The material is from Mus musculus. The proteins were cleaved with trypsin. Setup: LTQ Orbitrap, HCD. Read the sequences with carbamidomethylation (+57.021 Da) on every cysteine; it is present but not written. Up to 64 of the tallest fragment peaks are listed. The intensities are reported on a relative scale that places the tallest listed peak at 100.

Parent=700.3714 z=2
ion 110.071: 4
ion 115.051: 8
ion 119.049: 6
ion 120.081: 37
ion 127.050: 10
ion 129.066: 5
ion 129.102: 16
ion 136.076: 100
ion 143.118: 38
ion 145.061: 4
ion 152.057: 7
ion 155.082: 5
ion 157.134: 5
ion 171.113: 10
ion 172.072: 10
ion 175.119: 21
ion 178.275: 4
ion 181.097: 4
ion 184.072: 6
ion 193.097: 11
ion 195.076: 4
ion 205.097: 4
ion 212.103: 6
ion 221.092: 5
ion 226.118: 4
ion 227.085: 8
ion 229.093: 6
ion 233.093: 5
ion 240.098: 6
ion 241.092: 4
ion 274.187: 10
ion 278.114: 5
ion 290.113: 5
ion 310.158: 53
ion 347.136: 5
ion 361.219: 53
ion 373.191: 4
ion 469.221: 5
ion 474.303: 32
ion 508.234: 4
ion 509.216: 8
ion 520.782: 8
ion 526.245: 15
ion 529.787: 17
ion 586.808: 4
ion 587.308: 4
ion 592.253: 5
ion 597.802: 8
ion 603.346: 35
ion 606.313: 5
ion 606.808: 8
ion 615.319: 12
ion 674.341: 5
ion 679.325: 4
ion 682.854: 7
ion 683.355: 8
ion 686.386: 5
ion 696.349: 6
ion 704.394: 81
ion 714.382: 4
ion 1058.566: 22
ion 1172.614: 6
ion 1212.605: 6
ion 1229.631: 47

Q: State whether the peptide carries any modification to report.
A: Yes. To be listed: biotinylation on K5.

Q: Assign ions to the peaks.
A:
143.118  a2
171.113  b2
172.072  internal GN
175.119  y1
274.187  y2
361.219  y3
469.221  internal NK[Biotin]
474.303  y4
520.782  y7-H2O++
526.245  internal GNK[Biotin]
529.787  y7++
586.808  y8++
587.308  y8++ isotope
603.346  y5
606.313  y9-H2O++
606.808  y9-NH3++
615.319  y9++
679.325  b5-NH3
686.386  y6-H2O
696.349  b5
704.394  y6
1058.566  y7
1172.614  y8
1212.605  y9-NH3
1229.631  y9

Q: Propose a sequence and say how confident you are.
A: GIGNK[Biotin]TEISVR (probable)

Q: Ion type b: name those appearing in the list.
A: b2 and b5.

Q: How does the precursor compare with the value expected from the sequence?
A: Computed m/z 700.3717, giving -0.5 ppm error.

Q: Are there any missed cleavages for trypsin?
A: None.

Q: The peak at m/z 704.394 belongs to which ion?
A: m/z 704.394 = y6; the last 6 residues (TEISVR), charge 1+.